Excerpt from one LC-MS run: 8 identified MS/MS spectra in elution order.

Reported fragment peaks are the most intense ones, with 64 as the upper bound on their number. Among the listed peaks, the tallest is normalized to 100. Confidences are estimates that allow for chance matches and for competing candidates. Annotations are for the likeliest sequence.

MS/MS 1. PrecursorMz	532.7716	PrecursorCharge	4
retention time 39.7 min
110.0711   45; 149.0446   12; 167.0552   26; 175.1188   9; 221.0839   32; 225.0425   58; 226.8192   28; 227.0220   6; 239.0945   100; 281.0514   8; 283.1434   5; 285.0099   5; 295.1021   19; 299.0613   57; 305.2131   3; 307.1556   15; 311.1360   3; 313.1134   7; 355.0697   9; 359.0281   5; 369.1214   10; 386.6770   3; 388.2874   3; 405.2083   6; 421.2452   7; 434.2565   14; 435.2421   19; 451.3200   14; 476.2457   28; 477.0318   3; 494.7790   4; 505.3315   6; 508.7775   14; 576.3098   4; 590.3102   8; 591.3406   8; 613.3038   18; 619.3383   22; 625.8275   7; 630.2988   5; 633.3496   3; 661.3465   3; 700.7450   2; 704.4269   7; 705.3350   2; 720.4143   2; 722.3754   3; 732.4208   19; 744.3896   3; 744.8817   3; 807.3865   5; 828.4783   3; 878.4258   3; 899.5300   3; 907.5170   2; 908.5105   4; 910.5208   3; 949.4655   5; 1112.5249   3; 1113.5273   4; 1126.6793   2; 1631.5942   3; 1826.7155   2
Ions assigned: 175.1188 [y1]; 405.2083 [y3]; 476.2457 [y4]; 613.3038 [y5]; 307.1556 [y5++]; 807.3865 [y7]; 878.4258 [y8]; 949.4655 [y9]; 1112.5249 [y10]; 630.2988 [y11++]; 434.2565 [b1]; 619.3383 [b3]; 732.4208 [b4]; 435.2421 [b5++]; 508.7775 [b6++]; 590.3102 [b7++]; 625.8275 [b8++]; 661.3465 [b9++]; 591.3406 [a3]; 704.4269 [a4]; 110.0711 [immonium H]; 305.2131 [cleaved tag]
Assignment: [TMTpro]-EQGLHFYAAGHHATER
Estimated confidence: confident, 99%
PTMs: a TMTpro tag on the N-terminus
Formula: C88[13C]7H139N27[15N]2O27
Error: +0.1 ppm
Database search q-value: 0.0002
Order not fixed by the main ion series: Q2-G3, G10-H11, T14-E15

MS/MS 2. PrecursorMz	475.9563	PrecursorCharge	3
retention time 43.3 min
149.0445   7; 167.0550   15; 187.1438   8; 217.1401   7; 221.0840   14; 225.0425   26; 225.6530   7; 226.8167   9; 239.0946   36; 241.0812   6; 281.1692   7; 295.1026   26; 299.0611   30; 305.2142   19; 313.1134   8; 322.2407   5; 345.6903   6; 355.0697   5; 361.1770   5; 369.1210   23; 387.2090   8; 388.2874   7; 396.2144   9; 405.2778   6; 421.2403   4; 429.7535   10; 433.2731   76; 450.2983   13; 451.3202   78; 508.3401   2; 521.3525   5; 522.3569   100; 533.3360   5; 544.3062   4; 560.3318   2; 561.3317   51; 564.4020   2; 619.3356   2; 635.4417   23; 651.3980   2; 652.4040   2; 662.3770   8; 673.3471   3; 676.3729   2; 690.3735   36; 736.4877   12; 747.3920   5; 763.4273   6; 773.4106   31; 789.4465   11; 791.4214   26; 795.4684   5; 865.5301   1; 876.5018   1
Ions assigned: 451.3202 [y1]; 522.3569 [y2]; 635.4417 [y3]; 736.4877 [y4]; 865.5301 [y5]; 433.2731 [b1]; 561.3317 [b2]; 690.3735 [b3]; 791.4214 [b4]; 544.3062 [b2-NH3]; 673.3471 [b3-NH3]; 773.4106 [b4-H2O]; 405.2778 [a1]; 533.3360 [a2]; 662.3770 [a3]; 763.4273 [a4]; 305.2142 [cleaved tag]
Assignment: [TMTpro]-QQETLAK[TMTpro]
Estimated confidence: confident, 99%
PTMs: a TMTpro tag on the N-terminus and a TMTpro tag on K7
Formula: C50[13C]14H110N12[15N]4O19
Error: -0.9 ppm
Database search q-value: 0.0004
Order not fixed by the main ion series: none

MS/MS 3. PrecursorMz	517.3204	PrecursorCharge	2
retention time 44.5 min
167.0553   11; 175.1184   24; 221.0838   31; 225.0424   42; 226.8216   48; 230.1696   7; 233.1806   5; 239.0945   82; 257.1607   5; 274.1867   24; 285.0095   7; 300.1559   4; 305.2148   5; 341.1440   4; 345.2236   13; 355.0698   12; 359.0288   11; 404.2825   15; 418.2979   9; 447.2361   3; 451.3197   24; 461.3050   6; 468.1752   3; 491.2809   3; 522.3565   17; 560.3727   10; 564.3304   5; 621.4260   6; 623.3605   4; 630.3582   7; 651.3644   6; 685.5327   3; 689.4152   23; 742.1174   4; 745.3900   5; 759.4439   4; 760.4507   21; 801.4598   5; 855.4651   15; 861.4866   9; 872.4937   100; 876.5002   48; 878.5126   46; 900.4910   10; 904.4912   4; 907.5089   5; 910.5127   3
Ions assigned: 175.1184 [y1]; 274.1867 [y2]; 345.2236 [y3]; 630.3582 [y6]; 404.2825 [b1]; 461.3050 [b2]; 560.3727 [b3]; 689.4152 [b4]; 760.4507 [b5]; 257.1607 [y2-NH3]; 305.2148 [cleaved tag]
Assignment: [TMTpro]-VGVEAVR
Estimated confidence: confident, 99%
PTMs: a TMTpro tag on the N-terminus
Formula: C39[13C]7H81N11[15N]2O13
Error: +1.0 ppm
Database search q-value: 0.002
Order not fixed by the main ion series: none

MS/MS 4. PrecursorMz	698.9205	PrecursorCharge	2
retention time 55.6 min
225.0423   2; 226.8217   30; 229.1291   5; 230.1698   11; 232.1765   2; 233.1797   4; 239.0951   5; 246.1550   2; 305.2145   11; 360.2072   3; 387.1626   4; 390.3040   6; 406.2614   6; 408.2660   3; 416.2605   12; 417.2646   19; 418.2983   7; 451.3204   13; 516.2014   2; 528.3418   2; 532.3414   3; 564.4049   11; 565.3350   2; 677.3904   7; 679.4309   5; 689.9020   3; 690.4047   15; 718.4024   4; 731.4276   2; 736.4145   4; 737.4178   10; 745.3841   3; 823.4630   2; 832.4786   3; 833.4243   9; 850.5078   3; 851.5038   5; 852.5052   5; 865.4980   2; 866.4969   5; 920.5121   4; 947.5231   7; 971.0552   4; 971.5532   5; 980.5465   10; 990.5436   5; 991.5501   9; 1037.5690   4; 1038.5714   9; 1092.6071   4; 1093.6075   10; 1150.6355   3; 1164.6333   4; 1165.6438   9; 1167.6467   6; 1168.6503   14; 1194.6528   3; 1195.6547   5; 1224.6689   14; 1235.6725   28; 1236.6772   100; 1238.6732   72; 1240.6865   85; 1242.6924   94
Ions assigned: 451.3204 [y1]; 564.4049 [y2]; 679.4309 [y3]; 865.4980 [y5]; 418.2983 [b1]; 532.3414 [b2]; 718.4024 [b4]; 833.4243 [b5]; 390.3040 [a1]; 690.4047 [p-NH3++]; 305.2145 [cleaved tag]
Assignment: [TMTpro]-LNGEDLK[TMTpro]
Estimated confidence: probable, 90%
PTMs: a TMTpro tag on the N-terminus and a TMTpro tag on K7
Formula: C49[13C]14H107N11[15N]4O19
Error: +3.3 ppm
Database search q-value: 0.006
Order not fixed by the main ion series: G3-E4

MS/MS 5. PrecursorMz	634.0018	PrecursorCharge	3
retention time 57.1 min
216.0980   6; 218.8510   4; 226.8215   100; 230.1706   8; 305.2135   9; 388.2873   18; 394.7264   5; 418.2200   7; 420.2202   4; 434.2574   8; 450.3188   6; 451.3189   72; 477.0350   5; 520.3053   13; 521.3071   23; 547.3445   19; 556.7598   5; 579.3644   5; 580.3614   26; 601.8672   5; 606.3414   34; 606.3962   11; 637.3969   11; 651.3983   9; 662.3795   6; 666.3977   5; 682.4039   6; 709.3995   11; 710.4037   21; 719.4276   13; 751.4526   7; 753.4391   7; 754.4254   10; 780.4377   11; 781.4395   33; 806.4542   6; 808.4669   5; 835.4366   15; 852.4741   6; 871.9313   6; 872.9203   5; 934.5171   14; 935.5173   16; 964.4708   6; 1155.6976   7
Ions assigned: 451.3189 [y1]; 637.3969 [y2]; 751.4526 [y3]; 808.4669 [y4]; 835.4366 [b4]; 418.2200 [b4++]; 964.4708 [b5]; 305.2135 [cleaved tag]
Assignment: [Acetyl]-MNK[TMTpro]DEAGGNWK[TMTpro]
Estimated confidence: confident, 99%
PTMs: acetylation on the N-terminus, a TMTpro tag on K3 and a TMTpro tag on K11
Formula: C70[13C]14H132N18[15N]4O25S
Error: +1.6 ppm
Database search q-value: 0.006
Order not fixed by the main ion series: M1-D4, A6-G7
Likely interfering peptide: [TMTpro]-ATEISQISNAEK[TMTpro], 3+, precursor 633.69. Ions: 580.3614 [y2]; 606.3414 [b3]; 651.3983 [y3]; 719.4276 [b4]; 852.4741 [y5]; 934.5171 [b6]

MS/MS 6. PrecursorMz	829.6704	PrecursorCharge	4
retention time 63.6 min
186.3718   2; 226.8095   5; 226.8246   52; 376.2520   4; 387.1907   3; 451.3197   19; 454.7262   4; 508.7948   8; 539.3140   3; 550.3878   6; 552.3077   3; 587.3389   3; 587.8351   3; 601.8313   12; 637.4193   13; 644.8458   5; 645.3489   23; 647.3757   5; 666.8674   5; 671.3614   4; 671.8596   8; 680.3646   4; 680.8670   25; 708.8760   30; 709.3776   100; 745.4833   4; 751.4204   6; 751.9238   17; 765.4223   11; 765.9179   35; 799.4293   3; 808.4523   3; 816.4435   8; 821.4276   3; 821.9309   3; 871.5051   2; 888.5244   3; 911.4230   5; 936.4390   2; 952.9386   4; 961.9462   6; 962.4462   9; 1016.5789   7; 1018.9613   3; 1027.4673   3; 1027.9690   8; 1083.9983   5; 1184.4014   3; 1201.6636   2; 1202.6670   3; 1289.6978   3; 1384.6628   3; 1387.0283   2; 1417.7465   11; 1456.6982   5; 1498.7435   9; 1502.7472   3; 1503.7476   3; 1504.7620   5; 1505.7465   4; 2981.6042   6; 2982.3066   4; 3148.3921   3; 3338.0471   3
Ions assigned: 451.3197 [y1]; 550.3878 [y2]; 637.4193 [y3]; 387.1907 [b4++]; 936.4390 [b5]; 1384.6628 [b9]; 911.4230 [b13++]; 961.9462 [b14++]; 1027.4673 [b15++]; 1083.9983 [b16++]; 952.9386 [b14-H2O++]; 1018.9613 [b15-NH3++]; 962.4462 [b14++ 13C]; 1027.9690 [b15++ 13C]
Assignment: [TMTpro]-HSEDYITAYAHNDTMLVNNGQSVK[TMTpro]
Estimated confidence: probable, 90%
PTMs: a TMTpro tag on the N-terminus and a TMTpro tag on K24
Formula: C131[13C]14H225N35[15N]4O47S
Error: +1.1 ppm
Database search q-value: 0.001
Order not fixed by the main ion series: H1-D4, I6-Y9, A10-D13, V17-Q21

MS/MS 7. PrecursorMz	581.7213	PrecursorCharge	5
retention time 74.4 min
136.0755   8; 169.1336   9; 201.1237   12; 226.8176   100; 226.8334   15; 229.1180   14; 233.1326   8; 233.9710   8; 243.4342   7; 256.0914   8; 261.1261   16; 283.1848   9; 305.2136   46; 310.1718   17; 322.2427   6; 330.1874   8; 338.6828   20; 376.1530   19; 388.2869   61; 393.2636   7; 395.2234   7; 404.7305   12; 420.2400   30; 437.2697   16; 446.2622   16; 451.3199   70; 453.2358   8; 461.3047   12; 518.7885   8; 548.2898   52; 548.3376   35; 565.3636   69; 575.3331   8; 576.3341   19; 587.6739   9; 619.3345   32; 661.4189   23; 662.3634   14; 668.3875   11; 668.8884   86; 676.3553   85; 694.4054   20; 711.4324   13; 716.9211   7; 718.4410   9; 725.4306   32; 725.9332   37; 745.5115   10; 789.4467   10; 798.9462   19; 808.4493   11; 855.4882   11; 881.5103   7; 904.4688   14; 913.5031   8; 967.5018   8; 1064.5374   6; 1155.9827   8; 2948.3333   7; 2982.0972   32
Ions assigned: 451.3199 [y1]; 565.3636 [y2]; 283.1848 [y2++]; 694.4054 [y3]; 967.5018 [y6]; 420.2400 [b1]; 619.3345 [b3]; 676.3553 [b4]; 789.4467 [b5]; 904.4688 [b6]; 668.8884 [b7++]; 725.4306 [b8++]; 798.9462 [b9++]; 855.4882 [b10++]; 548.3376 [y2-NH3]; 716.9211 [b8-NH3++]; 201.1237 [int. ID-CO]; 229.1180 [int. ID]; 233.1326 [int. IM[Oxidation]-CO]; 261.1261 [int. IM[Oxidation]]; 376.1530 [int. M[Oxidation]ID]; 661.4189 [int. IDK[TMTpro]]; 718.4410 [int. GIDK[TMTpro]]; 808.4493 [int. DK[TMTpro]IM[Oxidation]]; 305.2136 [cleaved tag]; 725.9332 [b8++ 13C]
Assignment: [TMTpro]-DQAGIDK[TMTpro]IM[Oxidation]IDLDGTENK[TMTpro]
Estimated confidence: confident, 99%
PTMs: a TMTpro tag on the N-terminus, a TMTpro tag on K7, oxidation on M9 and a TMTpro tag on K18
Formula: C106[13C]21H213N25[15N]6O42S
Error: -1.1 ppm
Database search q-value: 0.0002
Order not fixed by the main ion series: Q2-A3, D11-L12, D13-T15

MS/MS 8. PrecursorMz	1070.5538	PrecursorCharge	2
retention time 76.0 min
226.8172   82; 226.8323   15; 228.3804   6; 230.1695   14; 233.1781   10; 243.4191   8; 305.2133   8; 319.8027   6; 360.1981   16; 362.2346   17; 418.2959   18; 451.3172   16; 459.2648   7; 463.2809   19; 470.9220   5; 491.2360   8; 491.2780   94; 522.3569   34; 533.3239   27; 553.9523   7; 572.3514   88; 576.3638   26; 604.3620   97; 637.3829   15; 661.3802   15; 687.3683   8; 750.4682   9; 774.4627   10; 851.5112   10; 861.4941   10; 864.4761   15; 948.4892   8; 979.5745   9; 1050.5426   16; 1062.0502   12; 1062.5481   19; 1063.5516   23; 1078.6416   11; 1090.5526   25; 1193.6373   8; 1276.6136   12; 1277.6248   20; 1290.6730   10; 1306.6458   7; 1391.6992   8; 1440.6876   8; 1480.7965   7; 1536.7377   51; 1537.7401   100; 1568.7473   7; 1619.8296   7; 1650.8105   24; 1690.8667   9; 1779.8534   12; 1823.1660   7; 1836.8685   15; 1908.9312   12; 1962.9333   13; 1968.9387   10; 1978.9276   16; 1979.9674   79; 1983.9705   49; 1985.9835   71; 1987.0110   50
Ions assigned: 360.1981 [y3]; 459.2648 [y4]; 572.3514 [y5]; 687.3683 [y6]; 948.4892 [y8]; 1090.5526 [y10]; 1276.6136 [y12]; 1536.7377 [y14]; 362.2346 [b1]; 491.2780 [b2]; 604.3620 [b3]; 864.4761 [b5]; 1050.5426 [b7]; 1306.6458 [b10]; 1568.7473 [b12]; 463.2809 [a2]; 576.3638 [a3]; 1062.0502 [p-NH3++]; 305.2133 [cleaved tag]; 1062.5481 [p-NH3++ 13C]
Assignment: [TMTpro]-GELPYGEAANFDLVGQR
Estimated confidence: confident, 99%
PTMs: a TMTpro tag on the N-terminus
Formula: C89[13C]7H147N23[15N]2O30
Error: +0.4 ppm
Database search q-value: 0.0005
Order not fixed by the main ion series: P4-Y5, G6-E7, G15-R17

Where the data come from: Cleaved with trypsin. Measurements were performed with Orbitrap Fusion Lumos as the instrument.